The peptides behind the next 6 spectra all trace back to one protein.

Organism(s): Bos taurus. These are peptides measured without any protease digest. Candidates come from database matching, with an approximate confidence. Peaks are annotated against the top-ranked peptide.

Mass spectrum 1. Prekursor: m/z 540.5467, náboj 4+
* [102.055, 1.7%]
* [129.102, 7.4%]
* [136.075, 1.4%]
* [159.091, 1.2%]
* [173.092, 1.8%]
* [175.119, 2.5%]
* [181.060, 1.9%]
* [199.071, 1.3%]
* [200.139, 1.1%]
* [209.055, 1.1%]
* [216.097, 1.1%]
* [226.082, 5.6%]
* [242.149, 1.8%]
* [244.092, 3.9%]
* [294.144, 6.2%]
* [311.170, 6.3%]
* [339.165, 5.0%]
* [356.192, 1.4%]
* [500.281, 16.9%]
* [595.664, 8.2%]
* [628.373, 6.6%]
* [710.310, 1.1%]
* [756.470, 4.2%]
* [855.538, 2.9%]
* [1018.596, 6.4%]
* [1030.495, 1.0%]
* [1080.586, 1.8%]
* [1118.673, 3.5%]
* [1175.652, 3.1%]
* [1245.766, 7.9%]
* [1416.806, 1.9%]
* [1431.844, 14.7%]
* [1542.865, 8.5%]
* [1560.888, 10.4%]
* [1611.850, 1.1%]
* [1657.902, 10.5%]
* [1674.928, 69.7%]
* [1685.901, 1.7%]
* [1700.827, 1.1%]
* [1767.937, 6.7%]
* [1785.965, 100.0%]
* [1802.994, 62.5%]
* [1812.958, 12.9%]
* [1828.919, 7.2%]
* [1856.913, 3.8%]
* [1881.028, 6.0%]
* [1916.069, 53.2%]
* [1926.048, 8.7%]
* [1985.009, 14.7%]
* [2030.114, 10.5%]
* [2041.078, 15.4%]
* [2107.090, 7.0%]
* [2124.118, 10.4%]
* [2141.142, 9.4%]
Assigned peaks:
175.119,y1+ +R
500.281,y4+ +PLD
628.373,y5+ +K
756.470,y6+ +K
855.538,y7+ +V
1018.596,y8+ +Y
1245.766,y10+ +KV
1431.844,y11+ +W
1560.888,y12+ +E
1674.928,y13+ +N
1802.994,y14+ +Q
1916.069,y15+ +I
2030.114,y16+ +N
244.092,b2+ +EN
1542.865,y12-H2O+
1657.902,y13-NH3+
1785.965,y14-NH3+
226.082,b2-H2O+
339.165,b3-H2O+
710.310,b6-H2O+
102.055,a1+
216.097,a2+
242.149,internal-IQ
356.192,internal-NIQ
136.075,Y immonium
159.091,W immonium
Candidates, best first:
  ENIQNEWKVYVKKPLDR 99%

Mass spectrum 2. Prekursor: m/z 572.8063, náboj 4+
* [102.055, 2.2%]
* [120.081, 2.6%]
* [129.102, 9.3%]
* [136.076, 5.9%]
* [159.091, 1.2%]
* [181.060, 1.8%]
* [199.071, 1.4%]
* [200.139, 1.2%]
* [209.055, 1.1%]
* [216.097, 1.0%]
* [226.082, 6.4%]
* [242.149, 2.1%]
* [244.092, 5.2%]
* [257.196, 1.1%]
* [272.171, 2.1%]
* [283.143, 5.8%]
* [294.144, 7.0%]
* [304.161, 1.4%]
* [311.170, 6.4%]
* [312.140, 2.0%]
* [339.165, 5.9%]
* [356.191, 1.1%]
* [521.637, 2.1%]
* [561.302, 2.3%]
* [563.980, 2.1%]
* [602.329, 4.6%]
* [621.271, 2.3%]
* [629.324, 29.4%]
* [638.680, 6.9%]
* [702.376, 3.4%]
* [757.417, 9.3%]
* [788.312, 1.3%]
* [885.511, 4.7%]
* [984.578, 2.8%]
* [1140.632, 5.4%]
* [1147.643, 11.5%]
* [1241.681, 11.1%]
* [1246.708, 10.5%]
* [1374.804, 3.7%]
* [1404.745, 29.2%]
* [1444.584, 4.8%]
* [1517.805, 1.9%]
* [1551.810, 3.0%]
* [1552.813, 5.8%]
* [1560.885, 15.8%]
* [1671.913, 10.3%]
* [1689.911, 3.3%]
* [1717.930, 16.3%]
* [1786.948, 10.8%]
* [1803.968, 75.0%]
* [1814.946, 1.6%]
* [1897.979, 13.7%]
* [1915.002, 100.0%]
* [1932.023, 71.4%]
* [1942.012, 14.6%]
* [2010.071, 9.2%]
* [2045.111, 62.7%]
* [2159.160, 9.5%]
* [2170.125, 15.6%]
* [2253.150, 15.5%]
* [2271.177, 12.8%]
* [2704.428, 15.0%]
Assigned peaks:
304.161,y2+ +RE
629.324,y5+ +PLD
757.417,y6+ +K
885.511,y7+ +K
984.578,y8+ +V
1147.643,y9+ +Y
1246.708,y10+ +V
1374.804,y11+ +K
1560.885,y12+ +W
1689.911,y13+ +E
563.980,y13+++
1803.968,y14+ +N
1932.023,y15+ +Q
2045.111,y16+ +I
2159.160,y17+ +N
244.092,b2+ +EN
1671.913,y13-H2O+
1786.948,y14-NH3+
1915.002,y15-NH3+
226.082,b2-H2O+
339.165,b3-H2O+
102.055,a1+
216.097,a2+
242.149,internal-IQ
257.196,internal-KK
356.191,internal-NIQ
136.076,Y immonium
159.091,W immonium
Candidates, best first:
  ENIQNEWKVYVKKPLDRE 99%

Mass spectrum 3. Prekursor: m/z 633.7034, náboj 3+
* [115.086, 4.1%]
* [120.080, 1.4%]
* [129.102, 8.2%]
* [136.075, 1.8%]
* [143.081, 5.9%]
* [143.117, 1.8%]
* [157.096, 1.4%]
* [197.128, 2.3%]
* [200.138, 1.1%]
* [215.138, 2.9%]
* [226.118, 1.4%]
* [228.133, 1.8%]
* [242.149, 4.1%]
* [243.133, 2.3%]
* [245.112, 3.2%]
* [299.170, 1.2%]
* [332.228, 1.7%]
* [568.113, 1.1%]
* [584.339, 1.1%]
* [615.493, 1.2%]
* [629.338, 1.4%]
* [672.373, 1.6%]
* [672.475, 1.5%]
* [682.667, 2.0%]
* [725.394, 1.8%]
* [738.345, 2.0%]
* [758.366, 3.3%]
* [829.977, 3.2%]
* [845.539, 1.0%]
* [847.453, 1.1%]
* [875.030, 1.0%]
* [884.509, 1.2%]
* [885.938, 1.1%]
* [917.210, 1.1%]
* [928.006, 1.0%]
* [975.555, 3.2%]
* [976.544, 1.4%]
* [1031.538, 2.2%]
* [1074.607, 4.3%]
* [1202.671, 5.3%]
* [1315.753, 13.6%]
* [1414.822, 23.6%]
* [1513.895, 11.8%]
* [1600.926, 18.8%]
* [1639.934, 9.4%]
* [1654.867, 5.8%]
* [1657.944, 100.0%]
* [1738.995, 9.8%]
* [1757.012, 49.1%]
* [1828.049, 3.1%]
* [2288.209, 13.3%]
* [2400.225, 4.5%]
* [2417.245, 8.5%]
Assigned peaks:
332.228,y3+ +KGK
1074.607,y10+
1202.671,y11+ +Q
1315.753,y12+ +L
1414.822,y13+ +V
1513.895,y14+ +V
1600.926,y15+ +S
1657.944,y16+ +G
1757.012,y17+ +V
1828.049,y18+ +A
143.081,b2+ +AA
242.149,b3+ +V
299.170,b4+ +G
584.339,b7+ +SVV
129.102,y1-H2O+
1639.934,y16-H2O+
1738.995,y17-H2O+
115.086,a2+
157.096,internal-VG
200.138,internal-QV-CO
228.133,internal-QV
Candidates, best first:
  AAVGSVVLQVTALDKDKGK 99%

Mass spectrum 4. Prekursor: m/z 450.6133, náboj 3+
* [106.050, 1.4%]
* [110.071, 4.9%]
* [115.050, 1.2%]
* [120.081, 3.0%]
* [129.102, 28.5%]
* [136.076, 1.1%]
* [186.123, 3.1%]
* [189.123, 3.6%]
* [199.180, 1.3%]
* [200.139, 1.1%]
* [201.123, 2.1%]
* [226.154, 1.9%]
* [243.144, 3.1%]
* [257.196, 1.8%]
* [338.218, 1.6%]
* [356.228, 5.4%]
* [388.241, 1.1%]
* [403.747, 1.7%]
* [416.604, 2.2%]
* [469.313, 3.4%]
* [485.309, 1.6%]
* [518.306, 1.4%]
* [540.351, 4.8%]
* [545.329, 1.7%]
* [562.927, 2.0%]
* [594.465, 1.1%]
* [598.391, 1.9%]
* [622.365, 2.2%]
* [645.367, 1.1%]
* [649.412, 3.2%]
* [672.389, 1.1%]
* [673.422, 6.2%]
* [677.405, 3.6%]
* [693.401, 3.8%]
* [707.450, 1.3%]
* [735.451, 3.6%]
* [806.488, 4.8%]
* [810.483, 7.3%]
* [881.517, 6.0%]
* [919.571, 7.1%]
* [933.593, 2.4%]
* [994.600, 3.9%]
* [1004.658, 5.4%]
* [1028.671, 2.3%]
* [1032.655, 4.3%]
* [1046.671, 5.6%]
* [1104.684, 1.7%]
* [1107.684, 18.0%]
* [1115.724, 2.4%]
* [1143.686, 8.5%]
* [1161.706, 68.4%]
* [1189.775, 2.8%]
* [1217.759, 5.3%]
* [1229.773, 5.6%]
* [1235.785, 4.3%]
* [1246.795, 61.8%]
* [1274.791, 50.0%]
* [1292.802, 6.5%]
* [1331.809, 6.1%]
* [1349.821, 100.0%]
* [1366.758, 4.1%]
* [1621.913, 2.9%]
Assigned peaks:
189.123,y2+ +IG
545.329,y5+ +KLD
673.422,y6+ +K
810.483,y7+ +H
881.517,y8+ +A
994.600,y9+ +I
1107.684,y10+ +L
1235.785,y11+ +K
1292.802,y12+ +G
115.050,b2+ +GG
243.144,b3+ +K
356.228,b4+ +L
469.313,b5+ +I
540.351,b6+ +A
677.405,b7+ +H
933.593,b9+ +KK
1046.671,b10+ +L
1161.706,b11+ +D
1274.791,b12+ +I
1217.759,y11-H2O+
338.218,b4-H2O+
226.154,b5-H2O++
1028.671,b10-H2O+
649.412,a7+
1246.795,a12+
1349.821,parent+
186.123,internal-GK
257.196,internal-KK
485.309,internal-KKLD
110.071,H immonium
Candidates, best first:
  GGKLIAHKKLDIG 99%

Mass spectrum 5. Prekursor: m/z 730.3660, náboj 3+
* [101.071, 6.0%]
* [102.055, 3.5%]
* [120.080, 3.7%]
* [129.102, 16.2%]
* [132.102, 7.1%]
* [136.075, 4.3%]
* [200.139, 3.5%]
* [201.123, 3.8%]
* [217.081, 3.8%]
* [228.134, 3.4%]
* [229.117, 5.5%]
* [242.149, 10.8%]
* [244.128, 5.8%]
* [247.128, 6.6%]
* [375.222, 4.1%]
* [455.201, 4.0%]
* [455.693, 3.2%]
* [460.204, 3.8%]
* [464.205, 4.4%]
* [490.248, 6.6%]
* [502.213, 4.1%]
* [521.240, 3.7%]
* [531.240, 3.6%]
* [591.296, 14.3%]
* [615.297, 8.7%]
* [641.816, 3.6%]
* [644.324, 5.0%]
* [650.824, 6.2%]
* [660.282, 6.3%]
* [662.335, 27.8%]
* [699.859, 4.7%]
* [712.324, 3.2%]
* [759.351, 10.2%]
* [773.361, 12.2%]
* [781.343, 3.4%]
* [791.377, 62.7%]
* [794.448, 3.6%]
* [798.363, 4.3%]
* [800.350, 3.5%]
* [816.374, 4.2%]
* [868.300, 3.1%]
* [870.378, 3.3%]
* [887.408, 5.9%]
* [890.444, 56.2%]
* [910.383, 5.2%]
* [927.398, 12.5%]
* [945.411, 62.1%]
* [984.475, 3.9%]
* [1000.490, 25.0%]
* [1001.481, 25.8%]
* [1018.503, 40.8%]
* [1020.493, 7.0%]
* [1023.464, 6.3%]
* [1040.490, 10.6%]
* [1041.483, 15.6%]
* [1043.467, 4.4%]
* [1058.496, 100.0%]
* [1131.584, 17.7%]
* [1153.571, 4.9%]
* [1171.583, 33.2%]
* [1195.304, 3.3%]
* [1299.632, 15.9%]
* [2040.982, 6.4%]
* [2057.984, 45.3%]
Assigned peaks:
132.102,y1+ +L
247.128,y2+ +D
375.222,y3+ +K
490.248,y4+ +D
591.296,y5+ +T
662.335,y6+ +A
791.377,y7+ +E
890.444,y8+ +V
1018.503,y9+ +Q
1131.584,y10+ +I
502.213,b4+
615.297,b5+ +I
816.374,b7+ +NS
945.411,b8+ +E
1058.496,b9+ +I
1171.583,b10+ +I
1299.632,b11+ +Q
699.859,b12++ +V
2057.984,b18+
229.117,y2-H2O+
644.324,y6-H2O+
773.361,y7-H2O+
1000.490,y9-H2O+
1001.481,y9-NH3+
798.363,b7-H2O+
927.398,b8-H2O+
464.205,b8-H2O++
1040.490,b9-H2O+
521.240,b9-NH3++
1153.571,b10-H2O+
641.816,b11-NH3++
1020.493,b18-H2O++
102.055,a1+
217.081,a2+
200.139,internal-IN-CO
228.134,internal-IN
242.149,internal-IQ
244.128,internal-DK
460.204,internal-TDKD
101.071,Q immonium
Candidates, best first:
  EDKEINSEIIQVEATDKDL 99%

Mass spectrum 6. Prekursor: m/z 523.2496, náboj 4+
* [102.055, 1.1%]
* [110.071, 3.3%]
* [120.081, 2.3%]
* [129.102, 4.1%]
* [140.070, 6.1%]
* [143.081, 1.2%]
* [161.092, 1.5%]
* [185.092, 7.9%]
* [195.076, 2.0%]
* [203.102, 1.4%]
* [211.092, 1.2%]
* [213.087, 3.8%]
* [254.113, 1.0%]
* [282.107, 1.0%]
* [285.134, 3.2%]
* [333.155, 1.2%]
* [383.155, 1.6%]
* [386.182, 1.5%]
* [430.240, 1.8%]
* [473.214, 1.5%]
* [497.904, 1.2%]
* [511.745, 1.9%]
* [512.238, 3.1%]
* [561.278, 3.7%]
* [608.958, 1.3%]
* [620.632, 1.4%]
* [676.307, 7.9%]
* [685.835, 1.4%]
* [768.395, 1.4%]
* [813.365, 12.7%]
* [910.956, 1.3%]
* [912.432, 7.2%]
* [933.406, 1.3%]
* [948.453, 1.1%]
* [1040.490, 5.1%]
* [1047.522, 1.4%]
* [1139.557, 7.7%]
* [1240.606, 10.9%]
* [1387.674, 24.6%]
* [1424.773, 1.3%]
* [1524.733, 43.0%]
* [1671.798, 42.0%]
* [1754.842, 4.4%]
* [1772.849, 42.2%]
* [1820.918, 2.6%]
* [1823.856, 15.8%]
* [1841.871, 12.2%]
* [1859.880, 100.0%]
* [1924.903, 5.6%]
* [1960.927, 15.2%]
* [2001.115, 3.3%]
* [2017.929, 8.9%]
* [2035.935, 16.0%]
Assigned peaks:
430.240,y4+
561.278,y5+ +M
676.307,y6+ +D
813.365,y7+ +H
912.432,y8+ +V
1040.490,y9+ +Q
1139.557,y10+ +V
1240.606,y11+ +T
1387.674,y12+ +F
1524.733,y13+ +H
1671.798,y14+ +F
1772.849,y15+ +T
1859.880,y16+ +S
620.632,y16+++
1960.927,y17+ +T
511.745,y9-H2O++
512.238,y9-NH3++
1754.842,y15-H2O+
1841.871,y16-H2O+
213.087,b2-H2O+
933.406,b8-H2O+
102.055,a1+
203.102,a2+
285.134,internal-FH
386.182,internal-TFH
473.214,internal-STFH
110.071,H immonium
120.081,F immonium
Candidates, best first:
  ETSTFHFTVQVHDMGTPR 99%

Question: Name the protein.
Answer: FAT atypical cadherin 1 (FAT1, A0A3Q1M5W5).